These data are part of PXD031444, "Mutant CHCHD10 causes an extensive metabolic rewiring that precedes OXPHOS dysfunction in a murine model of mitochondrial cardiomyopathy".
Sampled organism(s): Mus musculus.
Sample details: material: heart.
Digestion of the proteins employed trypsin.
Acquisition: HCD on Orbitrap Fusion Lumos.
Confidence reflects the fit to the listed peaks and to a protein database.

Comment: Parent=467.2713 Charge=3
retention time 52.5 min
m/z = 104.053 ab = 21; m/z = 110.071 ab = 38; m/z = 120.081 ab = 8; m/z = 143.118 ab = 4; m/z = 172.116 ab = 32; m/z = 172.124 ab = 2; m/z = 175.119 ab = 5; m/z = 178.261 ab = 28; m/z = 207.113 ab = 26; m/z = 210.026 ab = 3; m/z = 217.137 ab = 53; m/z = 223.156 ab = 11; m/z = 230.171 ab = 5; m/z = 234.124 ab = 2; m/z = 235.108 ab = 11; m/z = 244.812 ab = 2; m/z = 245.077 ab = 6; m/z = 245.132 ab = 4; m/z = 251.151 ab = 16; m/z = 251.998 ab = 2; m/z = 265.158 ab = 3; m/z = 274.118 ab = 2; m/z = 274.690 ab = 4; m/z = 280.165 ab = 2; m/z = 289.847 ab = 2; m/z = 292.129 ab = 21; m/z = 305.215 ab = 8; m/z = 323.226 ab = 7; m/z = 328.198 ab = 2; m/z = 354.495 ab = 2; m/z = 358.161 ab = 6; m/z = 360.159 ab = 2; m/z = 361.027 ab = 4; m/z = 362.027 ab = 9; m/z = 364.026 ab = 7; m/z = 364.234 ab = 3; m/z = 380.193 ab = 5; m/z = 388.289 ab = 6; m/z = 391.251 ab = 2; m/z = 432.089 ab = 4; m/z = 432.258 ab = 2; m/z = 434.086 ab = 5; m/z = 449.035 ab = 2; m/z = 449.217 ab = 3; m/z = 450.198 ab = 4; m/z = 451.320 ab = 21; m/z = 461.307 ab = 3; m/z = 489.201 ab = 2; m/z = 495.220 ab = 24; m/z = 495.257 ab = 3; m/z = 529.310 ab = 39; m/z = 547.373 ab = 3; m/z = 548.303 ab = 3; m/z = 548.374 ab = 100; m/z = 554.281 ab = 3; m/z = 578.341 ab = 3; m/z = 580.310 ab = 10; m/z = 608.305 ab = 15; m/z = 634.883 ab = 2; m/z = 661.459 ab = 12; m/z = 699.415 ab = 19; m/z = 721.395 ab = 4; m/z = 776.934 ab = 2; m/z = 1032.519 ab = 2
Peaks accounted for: 451.320 y1, 548.374 y2, 274.690 y2^2, 661.459 y3, 578.341 y7^2, 634.883 y8^2, 245.132 b2, 360.159 b3, 489.201 b4, 391.251 y4-NH3^2, 217.137 a2, 358.161 internal-IDE, 364.234 internal-LHL, 380.193 internal-ELH, 495.220 internal-DELH, 104.053 imm. M, 110.071 imm. H, 305.215 cleaved tag
Candidate peptides:
1. MIDELHLPK(tmtpro) (99%)
Chemical formula: C57[13C]7H107N13[15N]2O17S
Share of listed intensity explained: 47%
Backbone bonds with an ion: 7 of 8
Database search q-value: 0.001
Taxon: Mus musculus